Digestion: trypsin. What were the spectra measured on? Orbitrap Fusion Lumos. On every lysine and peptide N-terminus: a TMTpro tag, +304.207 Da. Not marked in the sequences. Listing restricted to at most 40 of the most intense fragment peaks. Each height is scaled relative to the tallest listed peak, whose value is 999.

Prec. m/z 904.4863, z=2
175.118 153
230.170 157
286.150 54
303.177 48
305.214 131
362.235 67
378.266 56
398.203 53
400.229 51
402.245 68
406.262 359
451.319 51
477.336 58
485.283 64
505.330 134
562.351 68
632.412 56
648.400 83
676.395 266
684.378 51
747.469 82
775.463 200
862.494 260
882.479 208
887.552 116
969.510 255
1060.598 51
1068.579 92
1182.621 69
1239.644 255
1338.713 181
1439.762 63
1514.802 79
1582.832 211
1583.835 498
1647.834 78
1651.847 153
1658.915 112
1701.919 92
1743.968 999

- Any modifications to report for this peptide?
  Yes, it bears oxidation on M11.

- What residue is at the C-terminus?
  It is arginine (R).

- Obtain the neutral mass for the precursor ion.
  1806.958 Da. Working: subtract the proton mass 1.00728 from the m/z, then multiply by 2.

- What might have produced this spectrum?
  TVGNVSPTAQM[Oxidation]VQR
Confidence in the match: very high, 99%

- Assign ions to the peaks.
  b1: 406.262
b4: 676.395
b6: 862.494
y9-CH4SO: 969.510
y12-CH4SO: 1239.644
y8-CH4SO: 882.479
b5: 775.463
y13-CH4SO: 1338.713
y1: 175.118
b2: 505.330
tag ion: 305.214
y10-CH4SO: 1068.579
a4: 648.400
a5: 747.469
y11-CH4SO: 1182.621
b3: 562.351
y3: 402.245
y4-CH4SO: 485.283
a2: 477.336
a1: 378.266
y2-NH3: 286.150
internal NVSP: 398.203
y6-CH4SO: 684.378
b8: 1060.598
y2: 303.177

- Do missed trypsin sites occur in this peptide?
  None present.

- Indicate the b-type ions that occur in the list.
  b1, b2, b3, b4, b5, b6 and b8.

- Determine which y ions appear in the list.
  y1, y2 and y3.